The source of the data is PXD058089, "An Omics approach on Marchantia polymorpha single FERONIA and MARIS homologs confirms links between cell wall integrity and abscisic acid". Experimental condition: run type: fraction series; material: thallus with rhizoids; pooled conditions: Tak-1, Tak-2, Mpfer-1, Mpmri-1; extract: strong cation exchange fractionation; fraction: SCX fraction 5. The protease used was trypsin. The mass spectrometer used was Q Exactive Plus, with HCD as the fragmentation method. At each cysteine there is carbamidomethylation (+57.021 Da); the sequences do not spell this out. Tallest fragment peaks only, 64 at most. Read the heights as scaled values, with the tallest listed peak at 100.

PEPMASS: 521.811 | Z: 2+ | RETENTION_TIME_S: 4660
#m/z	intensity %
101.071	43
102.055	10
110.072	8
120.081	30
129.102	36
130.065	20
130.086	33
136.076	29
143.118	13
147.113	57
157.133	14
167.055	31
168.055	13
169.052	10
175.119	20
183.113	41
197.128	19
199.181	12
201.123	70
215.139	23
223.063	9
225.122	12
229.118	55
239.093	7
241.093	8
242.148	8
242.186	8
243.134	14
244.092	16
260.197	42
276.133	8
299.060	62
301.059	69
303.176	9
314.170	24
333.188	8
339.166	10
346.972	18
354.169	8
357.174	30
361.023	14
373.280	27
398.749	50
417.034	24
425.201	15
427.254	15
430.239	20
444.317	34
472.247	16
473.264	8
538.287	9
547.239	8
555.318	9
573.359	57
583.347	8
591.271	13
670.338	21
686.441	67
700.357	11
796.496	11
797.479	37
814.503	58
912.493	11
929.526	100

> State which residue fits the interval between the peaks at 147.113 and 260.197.
The gap is 113.084, which matches leucine or isoleucine (L/I), residue mass 113.084.

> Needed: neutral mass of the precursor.
1041.607 Da, found by subtracting 1.00728 from the m/z and multiplying the difference by 2.

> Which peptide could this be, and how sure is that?
1. LDQLQ[+0.9840]ALIK	99%

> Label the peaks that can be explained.
147.113 y1, 260.197 y2, 373.280 y3, 444.317 y4, 573.359 y5, 686.441 y6, 814.503 y7, 929.526 y8, 229.118 b2, 357.174 b3, 670.338 b6, 129.102 y1-H2O, 130.086 y1-NH3, 242.186 y2-H2O, 797.479 y7-NH3, 912.493 y8-NH3, 339.166 b3-H2O, 201.123 a2, 215.139 int. LQ[+0.9840]-CO, 242.148 int. QL, 243.134 int. LQ[+0.9840], 244.092 int. DQ, 314.170 int. LQ[+0.9840]A, 427.254 int. LQ[+0.9840]AL, 101.071 imm Q

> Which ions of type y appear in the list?
y1, y2, y3, y4, y5, y6, y7 and y8.

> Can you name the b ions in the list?
b2, b3 and b6.